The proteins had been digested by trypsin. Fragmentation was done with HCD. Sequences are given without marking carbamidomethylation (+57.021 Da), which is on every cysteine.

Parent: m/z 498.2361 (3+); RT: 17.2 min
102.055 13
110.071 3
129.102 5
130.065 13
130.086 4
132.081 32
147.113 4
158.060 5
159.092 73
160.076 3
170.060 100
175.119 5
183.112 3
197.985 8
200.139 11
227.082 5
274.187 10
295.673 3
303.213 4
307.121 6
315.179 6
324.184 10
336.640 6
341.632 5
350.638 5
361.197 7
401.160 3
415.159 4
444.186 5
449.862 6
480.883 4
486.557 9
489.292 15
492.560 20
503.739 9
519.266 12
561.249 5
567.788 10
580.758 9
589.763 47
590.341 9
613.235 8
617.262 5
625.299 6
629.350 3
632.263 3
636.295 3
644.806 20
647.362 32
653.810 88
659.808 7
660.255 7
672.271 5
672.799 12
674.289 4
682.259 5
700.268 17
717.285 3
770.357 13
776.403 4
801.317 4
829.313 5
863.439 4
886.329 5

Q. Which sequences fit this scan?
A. WGDRDSEGTWRK, firm

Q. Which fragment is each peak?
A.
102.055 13 E immonium
110.071 3 none
129.102 5 y1-H2O
130.065 13 none
130.086 4 y1-NH3
132.081 32 none
147.113 4 y1
158.060 5 none
159.092 73 W immonium
160.076 3 none
170.060 100 none
175.119 5 none
183.112 3 none
197.985 8 none
200.139 11 none
227.082 5 none
274.187 10 none
295.673 3 y4²⁺
303.213 4 y2
307.121 6 b5-NH3²⁺
315.179 6 y5-H2O²⁺
324.184 10 y5²⁺
336.640 6 none
341.632 5 none
350.638 5 b6-NH3²⁺
361.197 7 none
401.160 3 none
415.159 4 b7-NH3²⁺
444.186 5 internal GDRD
449.862 6 none
480.883 4 none
486.557 9 none
489.292 15 y3
492.560 20 parent-NH3³⁺
503.739 9 none
519.266 12 none
561.249 5 none
567.788 10 y9²⁺
580.758 9 none
589.763 47 none
590.341 9 y4
613.235 8 b5-NH3
617.262 5 none
625.299 6 y10²⁺
629.350 3 y5-H2O
632.263 3 none
636.295 3 none
644.806 20 y11-H2O²⁺
647.362 32 y5
653.810 88 y11²⁺
659.808 7 none
660.255 7 none
672.271 5 none
672.799 12 none
674.289 4 none
682.259 5 none
700.268 17 b6-NH3
717.285 3 none
770.357 13 none
776.403 4 y6
801.317 4 none
829.313 5 b7-NH3
863.439 4 y7
886.329 5 b8-NH3

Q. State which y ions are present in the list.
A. y1, y2, y3, y4, y5, y6, y7, y9, y10 and y11.

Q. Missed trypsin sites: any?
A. Uncut after R4 and R11; total 2.